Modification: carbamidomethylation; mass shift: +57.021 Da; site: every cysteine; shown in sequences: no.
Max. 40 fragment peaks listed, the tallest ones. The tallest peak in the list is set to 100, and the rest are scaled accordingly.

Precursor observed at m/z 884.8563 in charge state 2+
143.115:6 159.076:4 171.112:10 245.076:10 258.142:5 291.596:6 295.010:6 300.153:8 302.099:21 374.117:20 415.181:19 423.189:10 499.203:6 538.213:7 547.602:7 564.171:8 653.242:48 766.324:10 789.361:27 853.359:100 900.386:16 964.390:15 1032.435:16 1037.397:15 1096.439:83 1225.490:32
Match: LGEDEEDQSLDDM[Oxidation]EK (high)
Modified residues: oxidation on M13
Matched intensity: 84%
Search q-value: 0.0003
Organism: Homo sapiens
Neutral mass: 1767.698 Da
Residues whose order the peaks leave open: L1-G2, D7-Q8, M13-K15
Ions assigned: 423.189 -> y3; 538.213 -> y4; 653.242 -> y5; 766.324 -> y6; 853.359 -> y7; 1096.439 -> y9; 1225.490 -> y10; 171.112 -> b2; 300.153 -> b3; 415.181 -> b4; 258.142 -> y2-18; 789.361 -> y7-64; 964.390 -> y8-17; 143.115 -> a2; 245.076 -> internal ED; 302.099 -> internal GED; 374.117 -> internal EDE

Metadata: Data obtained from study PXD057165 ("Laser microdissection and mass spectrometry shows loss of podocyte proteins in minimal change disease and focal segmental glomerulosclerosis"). The specimen is from Homo sapiens. Experimental condition: material: kidney glomeruli (laser-microdissected, FFPE biopsy); clinical group: control (time zero kidney transplant). The digest was prepared with trypsin. The instrument was Q Exactive.